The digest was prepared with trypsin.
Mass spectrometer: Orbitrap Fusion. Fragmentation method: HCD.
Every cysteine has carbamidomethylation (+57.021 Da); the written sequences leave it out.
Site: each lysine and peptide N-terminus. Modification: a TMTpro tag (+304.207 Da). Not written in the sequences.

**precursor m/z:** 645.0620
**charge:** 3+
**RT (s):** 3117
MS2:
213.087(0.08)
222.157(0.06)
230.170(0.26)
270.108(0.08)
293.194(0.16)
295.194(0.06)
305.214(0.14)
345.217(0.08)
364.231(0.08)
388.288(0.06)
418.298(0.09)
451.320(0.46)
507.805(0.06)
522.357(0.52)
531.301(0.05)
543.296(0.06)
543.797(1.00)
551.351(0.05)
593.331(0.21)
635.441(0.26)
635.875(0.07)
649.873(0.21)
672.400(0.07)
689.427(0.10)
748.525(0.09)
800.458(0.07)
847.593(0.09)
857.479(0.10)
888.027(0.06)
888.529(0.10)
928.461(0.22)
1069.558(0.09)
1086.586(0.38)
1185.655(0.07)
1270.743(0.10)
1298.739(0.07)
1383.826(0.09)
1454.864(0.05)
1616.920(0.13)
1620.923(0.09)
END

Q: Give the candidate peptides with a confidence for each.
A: LRDQGPDVLLAK
Reliability: very high

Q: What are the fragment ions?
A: b7++ (543.797) | y2+ (522.357) | y1+ (451.320) | b7+ (1086.586) | y3+ (635.441) | b9++ (649.873) | b8++ (593.331) | cleaved tag (305.214) | a9+ (1270.743) | b5-NH3+ (857.479) | b3+ (689.427) | y5+ (847.593) | y4+ (748.525) | b1+ (418.298) | b7-NH3+ (1069.558) | internal GPD (270.108) | b3++ (345.217) | internal PD (213.087) | b9+ (1298.739) | b3-NH3+ (672.400) | b4-NH3+ (800.458) | b8+ (1185.655)

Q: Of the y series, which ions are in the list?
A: y1, y2, y3, y4 and y5.

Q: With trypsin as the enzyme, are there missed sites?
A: It contains 1, located after R2.